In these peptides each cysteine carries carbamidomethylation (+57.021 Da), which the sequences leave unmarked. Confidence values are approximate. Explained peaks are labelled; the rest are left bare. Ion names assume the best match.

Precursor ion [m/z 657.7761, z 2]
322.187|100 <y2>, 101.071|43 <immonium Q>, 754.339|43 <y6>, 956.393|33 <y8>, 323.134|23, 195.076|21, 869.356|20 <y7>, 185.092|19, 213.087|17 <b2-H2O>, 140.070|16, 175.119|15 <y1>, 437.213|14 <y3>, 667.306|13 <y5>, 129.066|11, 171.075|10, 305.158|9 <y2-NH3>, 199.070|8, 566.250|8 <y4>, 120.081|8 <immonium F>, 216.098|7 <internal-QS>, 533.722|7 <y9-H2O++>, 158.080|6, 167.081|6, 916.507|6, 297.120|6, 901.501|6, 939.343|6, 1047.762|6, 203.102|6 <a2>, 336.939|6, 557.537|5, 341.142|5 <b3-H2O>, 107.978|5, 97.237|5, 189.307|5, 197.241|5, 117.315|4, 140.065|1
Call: ETQSDSTEDFR, high, 99%
Modified residues: none
Molecular formula: C52H79N15O25
Calculated monoisotopic mass: 1313.5372 Da
Precursor mass error: +0.4 ppm
Matched intensity: 65%
Bonds covered: 8 of 10
From protein: Dentin matrix acidic phosphoprotein 1 (Dmp1, A0ABK0LC90)
Residues: 363-373
Neutral mass: 1313.538 Da
Stretches of unproven order: E1-Q3

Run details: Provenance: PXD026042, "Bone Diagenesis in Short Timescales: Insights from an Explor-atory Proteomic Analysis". The sample was obtained from Rattus rattus. Exploratory bottom-up proteomics of rat limb bones to see how post-mortem conditions affect bone protein decay over short forensic timescales. Whole carcasses and excised fleshed limbs were exposed on a plastic surface, and defleshed bones were buried in soil. Samples were retrieved at intervals over 28 weeks, with 0-week controls. Recorded for this sample: material: limb bone; extract: acid-insoluble guanidine hydrochloride extract. The protein sample was treated with trypsin for digestion. Mass spectrometer used: Q Exactive HF.